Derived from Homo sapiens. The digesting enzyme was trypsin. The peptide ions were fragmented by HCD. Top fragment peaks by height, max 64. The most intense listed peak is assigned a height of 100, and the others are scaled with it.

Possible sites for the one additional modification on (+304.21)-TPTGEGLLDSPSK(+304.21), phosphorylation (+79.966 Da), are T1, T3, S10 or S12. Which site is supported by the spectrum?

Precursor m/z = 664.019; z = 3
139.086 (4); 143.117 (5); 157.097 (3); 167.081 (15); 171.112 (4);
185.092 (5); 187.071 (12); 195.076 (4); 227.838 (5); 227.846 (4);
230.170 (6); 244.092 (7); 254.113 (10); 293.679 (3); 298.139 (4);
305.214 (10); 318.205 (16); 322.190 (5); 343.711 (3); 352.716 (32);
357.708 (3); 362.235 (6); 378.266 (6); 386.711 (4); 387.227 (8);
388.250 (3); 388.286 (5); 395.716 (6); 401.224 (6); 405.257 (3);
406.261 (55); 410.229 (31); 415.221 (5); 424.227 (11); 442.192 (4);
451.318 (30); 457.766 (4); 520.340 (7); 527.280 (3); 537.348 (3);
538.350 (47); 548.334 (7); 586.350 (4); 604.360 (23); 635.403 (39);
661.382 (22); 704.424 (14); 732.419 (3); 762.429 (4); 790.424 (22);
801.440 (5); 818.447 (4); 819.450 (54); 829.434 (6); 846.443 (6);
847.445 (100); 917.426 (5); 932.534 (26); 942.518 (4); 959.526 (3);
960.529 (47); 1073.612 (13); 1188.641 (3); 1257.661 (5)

The evidence from y3²⁺ at 318.205, y2 at 538.350 and y3 at 635.403 fits S10 and not S12. Judged by b3 at 604.360, b6 at 847.445 and b7 at 960.529, the fit is to S10 and not to T3. Ion(s) b1 at 406.261, b6 at 847.445 and b7 at 960.529: match for S10, no match for T1. (+304.21)-TPTGEGLLDS(+79.97)PSK(+304.21), with S10 as the site.

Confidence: 99%
Fragment ions: 143.117: internal GL-CO; 157.097: internal PS-CO; 167.081: internal PS-H2O; 171.112: internal GL; 185.092: internal PS; 187.071: internal GE; 244.092: internal GEG; 305.214: intact tag; 318.205: y3²⁺; 352.716: y4-H3PO4²⁺; 378.266: a1; 406.261: b1; 410.229: y5-H3PO4²⁺; 442.192: internal PTGEG; 451.318: y1; 520.340: y2-H2O; 538.350: y2; 586.350: b3-H2O; 604.360: b3; 635.403: y3; 661.382: b4; 704.424: y4-H3PO4; 762.429: a5; 790.424: b5; 819.450: y5-H3PO4; 829.434: b6-H2O; 847.445: b6; 917.426: y5; 932.534: y6-H3PO4; 942.518: b7-H2O; 960.529: b7; 1073.612: b8; 1188.641: b9; 1257.661: b10-H3PO4